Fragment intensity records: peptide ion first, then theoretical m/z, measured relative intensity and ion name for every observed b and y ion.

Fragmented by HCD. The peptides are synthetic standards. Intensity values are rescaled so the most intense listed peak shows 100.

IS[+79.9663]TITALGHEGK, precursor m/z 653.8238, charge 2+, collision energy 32
147.113 3 y1
204.134 12 y2
281.090 5 b2
333.177 12 y3
406.717 8 y8++
463.259 4 y9++
470.236 16 y4
513.783 2 y10++
527.257 51 y5
640.341 43 y6
711.378 54 y7
812.426 100 y8
925.510 21 y9
1026.558 10 y10

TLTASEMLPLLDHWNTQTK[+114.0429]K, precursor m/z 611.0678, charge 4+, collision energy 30
147.113 2 y1
215.139 9 b2
316.187 2 b3
387.224 1 b4
389.251 3 y2
474.256 1 b5
490.298 5 y3
532.283 27 y12+++
578.797 4 y8++
603.298 8 b6
618.357 2 y4
636.310 3 y9++
692.852 14 y10++
719.405 3 y5
734.339 8 b7
749.394 10 y11++
797.920 100 y12++
833.448 4 y6
847.423 1 b8
854.462 7 y13++
919.983 4 y14++
984.504 2 y15++
1019.527 4 y7
1028.020 6 y16++
1156.586 2 y8
1271.613 1 y9

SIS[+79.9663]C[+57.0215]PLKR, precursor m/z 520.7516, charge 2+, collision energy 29
175.119 37 y1
201.123 21 b2
257.179 3 y4++
303.214 10 y2
337.194 19 y5++
368.122 6 b3
416.298 6 y3
420.694 6 y6++
513.351 100 y4
673.381 69 y5
840.380 20 y6

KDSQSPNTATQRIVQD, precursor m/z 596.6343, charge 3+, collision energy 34
134.045 66 y1
230.114 5 b4++
244.129 19 b2
262.103 65 y2
273.630 3 b5++
322.156 2 b6++
331.161 20 b3
361.172 9 y3
379.177 7 b7++
429.701 43 b8++
459.220 15 b4
465.220 5 b9++
515.744 3 b10++
546.252 56 b5
630.357 19 y5
643.305 6 b6
657.823 62 b12++
714.365 40 b13++
757.348 41 b7
758.416 28 y6
763.900 45 b14++
827.929 8 b15++
858.395 14 b8
859.463 100 y7
929.432 9 b9
930.500 23 y8
1031.548 8 y9
1145.591 2 y10

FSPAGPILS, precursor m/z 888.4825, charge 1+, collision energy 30
219.134 12 y2
235.108 3 b2
332.160 3 b3
403.198 8 b4
429.271 41 y4
460.219 11 b5
486.292 21 y5
557.272 4 b6
654.382 100 y7
670.356 19 b7
741.414 7 y8
783.440 16 b8